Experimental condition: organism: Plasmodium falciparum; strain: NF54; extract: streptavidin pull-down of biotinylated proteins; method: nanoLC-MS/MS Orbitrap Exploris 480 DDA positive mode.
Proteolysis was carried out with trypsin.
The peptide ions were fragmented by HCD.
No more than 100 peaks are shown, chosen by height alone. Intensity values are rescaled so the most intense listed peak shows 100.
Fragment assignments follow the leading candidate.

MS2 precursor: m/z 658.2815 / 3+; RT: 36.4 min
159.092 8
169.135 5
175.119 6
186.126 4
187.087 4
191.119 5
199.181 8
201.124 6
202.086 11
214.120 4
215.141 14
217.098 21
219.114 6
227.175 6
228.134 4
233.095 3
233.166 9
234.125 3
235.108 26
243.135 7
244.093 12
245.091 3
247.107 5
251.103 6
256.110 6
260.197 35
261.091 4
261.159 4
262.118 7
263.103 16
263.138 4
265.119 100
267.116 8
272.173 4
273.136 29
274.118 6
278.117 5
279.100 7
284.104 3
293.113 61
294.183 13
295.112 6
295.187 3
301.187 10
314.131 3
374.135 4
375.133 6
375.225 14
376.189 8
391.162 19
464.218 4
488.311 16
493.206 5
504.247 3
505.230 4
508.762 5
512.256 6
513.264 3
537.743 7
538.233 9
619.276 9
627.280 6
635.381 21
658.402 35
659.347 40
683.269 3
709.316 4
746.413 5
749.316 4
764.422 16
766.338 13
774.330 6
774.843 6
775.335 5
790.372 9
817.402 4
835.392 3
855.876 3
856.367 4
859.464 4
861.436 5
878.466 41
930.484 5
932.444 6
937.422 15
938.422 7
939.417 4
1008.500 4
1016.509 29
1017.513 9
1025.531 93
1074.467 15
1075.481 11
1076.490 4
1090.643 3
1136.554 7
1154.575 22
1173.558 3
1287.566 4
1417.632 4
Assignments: 294.183 is y(2) | 512.256 is y(4) | 627.280 is y(5) | 937.422 is y(7) | 1074.467 is y(8) | 537.743 is y(8)++ | 1173.558 is y(9) | 1287.566 is y(10) | 774.330 is y(12)++ | 855.876 is y(13)++ | 263.103 is b(2) | 245.091 is b(2)-H2O | 235.108 is a(2) | 295.187 is y(2) iso1 | 513.264 is y(4) iso1 | 938.422 is y(7) iso1 | 939.417 is y(7) iso2
Best candidate: FDYMENVHFYDSMFK - 90%
Calculated monoisotopic mass: 1971.8172 Da | Intensity explained: 12% | Backbone bonds with an ion: 9 of 14